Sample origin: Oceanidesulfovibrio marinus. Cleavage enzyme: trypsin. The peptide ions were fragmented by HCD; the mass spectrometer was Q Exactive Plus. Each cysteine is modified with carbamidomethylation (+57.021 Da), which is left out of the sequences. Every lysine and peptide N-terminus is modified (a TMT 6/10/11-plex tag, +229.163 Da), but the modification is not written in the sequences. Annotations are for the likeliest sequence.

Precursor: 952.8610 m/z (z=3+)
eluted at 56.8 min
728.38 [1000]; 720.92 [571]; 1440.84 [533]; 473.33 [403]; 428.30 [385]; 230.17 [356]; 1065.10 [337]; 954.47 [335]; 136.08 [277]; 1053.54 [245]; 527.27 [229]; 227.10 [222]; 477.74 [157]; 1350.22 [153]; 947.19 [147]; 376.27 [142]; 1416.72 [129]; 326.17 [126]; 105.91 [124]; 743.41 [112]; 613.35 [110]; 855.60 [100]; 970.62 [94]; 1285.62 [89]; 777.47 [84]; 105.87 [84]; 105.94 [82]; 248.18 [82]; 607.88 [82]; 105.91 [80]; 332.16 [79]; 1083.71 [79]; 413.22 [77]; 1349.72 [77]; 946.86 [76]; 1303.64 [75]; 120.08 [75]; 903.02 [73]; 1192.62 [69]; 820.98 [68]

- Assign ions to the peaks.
  376.27	y1 +K
473.33	y2 +P
855.60	y5 +ILR
428.30	y5++
970.62	y6 +D
1083.71	y7 +I
607.88	y8++ +M
1440.84	y10 +PE
720.92	y10++
777.47	y11++ +L
820.98	y12++ +S
1065.10	y16++
613.35	b4
728.38	b5 +D
954.47	b7 +PE
1053.54	b8 +V
1303.64	b10 +YS
1416.72	b11 +L
1192.62	b19++
1285.62	b10-H2O
946.86	prec-H2O+++
947.19	prec-NH3+++
227.10	PE internal
326.17	PEV internal
136.08	imm Y
230.17	cleaved tag

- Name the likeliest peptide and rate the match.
  1. PTGQDPEVYSLPEMIDILRPK (high, 99%)

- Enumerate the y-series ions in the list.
  y1, y2, y5, y6, y7, y8, y10, y11, y12 and y16.

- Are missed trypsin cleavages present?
  No, none.